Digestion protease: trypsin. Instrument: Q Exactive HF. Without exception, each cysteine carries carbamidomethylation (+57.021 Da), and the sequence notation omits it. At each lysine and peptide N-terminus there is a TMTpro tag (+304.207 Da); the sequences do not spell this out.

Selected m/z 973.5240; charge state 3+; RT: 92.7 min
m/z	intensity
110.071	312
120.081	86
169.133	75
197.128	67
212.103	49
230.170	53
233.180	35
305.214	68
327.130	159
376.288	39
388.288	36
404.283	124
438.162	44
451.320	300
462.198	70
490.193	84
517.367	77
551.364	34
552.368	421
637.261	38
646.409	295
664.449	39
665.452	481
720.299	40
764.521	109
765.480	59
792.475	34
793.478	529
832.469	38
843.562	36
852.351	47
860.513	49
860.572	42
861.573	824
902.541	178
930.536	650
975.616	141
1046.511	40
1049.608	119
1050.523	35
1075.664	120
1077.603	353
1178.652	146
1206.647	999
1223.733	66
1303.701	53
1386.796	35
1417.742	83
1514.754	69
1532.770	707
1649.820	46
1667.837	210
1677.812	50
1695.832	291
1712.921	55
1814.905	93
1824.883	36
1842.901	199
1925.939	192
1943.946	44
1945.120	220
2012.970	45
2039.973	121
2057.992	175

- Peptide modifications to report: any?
  No.

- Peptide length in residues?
  19 amino acid residues.

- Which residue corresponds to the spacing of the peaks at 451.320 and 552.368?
  The gap amounts to 101.048; the matching residue is threonine (T) at residue mass 101.048.

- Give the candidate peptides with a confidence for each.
  VLEFHFEPNDYFTNPVLTK (prob. 99%)

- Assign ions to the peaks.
  451.32 (y1), 552.37 (y2), 665.45 (y3), 764.52 (y4), 861.57 (y5), 975.62 (y6), 1223.73 (y8), 1386.80 (y9), 1712.92 (y12), 404.28 (b1), 517.37 (b2), 646.41 (b3), 793.48 (b4), 930.54 (b5), 1077.60 (b6), 1206.65 (b7), 1303.70 (b8), 1417.74 (b9), 1532.77 (b10), 1695.83 (b11), 1842.90 (b12), 1943.95 (b13), 2057.99 (b14), 843.56 (y5-H2O), 1514.75 (b10-H2O), 1677.81 (b11-H2O), 1824.88 (b12-H2O), 1925.94 (b13-H2O), 2039.97 (b14-H2O), 376.29 (a1), 765.48 (a4), 902.54 (a5), 1049.61 (a6), 1178.65 (a7), 1667.84 (a11), 1814.91 (a12), 169.13 (internal PV-CO), 197.13 (internal PV), 212.10 (internal PN), 327.13 (internal PND), 490.19 (internal PNDY), 637.26 (internal PNDYF), 110.07 (imm(H)), 120.08 (imm(F)), 305.21 (cleaved tag)

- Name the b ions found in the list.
  b1, b2, b3, b4, b5, b6, b7, b8, b9, b10, b11, b12, b13 and b14.

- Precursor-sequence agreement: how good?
  Against the calculated m/z of 973.5243, the error is -0.3 ppm.

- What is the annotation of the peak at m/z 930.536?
  Peak at m/z 930.536, assigned b5: the first 5 residues (VLEFH), charge 1+.

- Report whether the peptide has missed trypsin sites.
  The peptide contains none.